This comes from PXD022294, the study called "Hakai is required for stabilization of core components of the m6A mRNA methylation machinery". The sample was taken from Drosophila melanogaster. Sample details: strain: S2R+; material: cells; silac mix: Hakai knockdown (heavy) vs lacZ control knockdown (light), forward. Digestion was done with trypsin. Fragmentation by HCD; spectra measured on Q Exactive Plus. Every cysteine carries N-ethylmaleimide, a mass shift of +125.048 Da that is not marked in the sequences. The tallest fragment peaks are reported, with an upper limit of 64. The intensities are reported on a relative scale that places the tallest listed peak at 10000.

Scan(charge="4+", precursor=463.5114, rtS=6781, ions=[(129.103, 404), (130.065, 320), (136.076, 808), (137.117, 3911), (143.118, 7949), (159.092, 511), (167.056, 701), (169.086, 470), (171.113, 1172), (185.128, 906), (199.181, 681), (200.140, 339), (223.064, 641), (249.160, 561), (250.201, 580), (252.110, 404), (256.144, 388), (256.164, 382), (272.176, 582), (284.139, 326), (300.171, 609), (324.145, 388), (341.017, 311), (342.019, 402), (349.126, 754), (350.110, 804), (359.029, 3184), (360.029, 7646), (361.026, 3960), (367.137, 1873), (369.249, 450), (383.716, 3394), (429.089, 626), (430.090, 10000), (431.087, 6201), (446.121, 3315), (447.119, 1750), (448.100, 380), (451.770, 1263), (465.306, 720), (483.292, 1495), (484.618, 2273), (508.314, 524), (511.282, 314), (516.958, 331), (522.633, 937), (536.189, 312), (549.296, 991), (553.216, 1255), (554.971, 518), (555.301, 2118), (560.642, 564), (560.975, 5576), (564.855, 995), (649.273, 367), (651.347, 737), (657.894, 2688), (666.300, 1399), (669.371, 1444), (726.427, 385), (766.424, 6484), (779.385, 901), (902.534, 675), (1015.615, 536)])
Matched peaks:
| m/z | ion |
|---|---|
| 143.12 | a2 |
| 159.09 | immonium W |
| 171.11 | b2 |
| 185.13 | y1 |
| 256.16 | y2 |
| 367.14 | int DNH |
| 369.25 | y3 |
| 383.72 | y6^2+ |
| 451.77 | y7^2+ |
| 483.29 | y4 |
| 484.62 | y11^3+ |
| 508.31 | y8^2+ |
| 522.63 | y12^3+ |
| 553.22 | int DNHW |
| 560.98 | y13^3+ |
| 564.86 | y9^2+ |
| 657.89 | y10^2+ |
| 669.37 | y5 |
| 726.43 | y11^2+ |
| 766.42 | y6 |
| 902.53 | y7 |
| 1015.62 | y8 |
Likeliest peptide: GLDNHWIIK(+8)PWNLAR(+10)
Assignment confidence: 0.99
Other candidates: none close
Modifications: a heavy SILAC label on K9 and a heavy SILAC label on R15 | Chemical formula: C74[13C]12H129N19[15N]6O20 | Precursor error: +5.1 ppm | Cleavages seen: 13 of 14 | Protein's organism: Drosophila melanogaster | Stretches of unproven order: G1-L2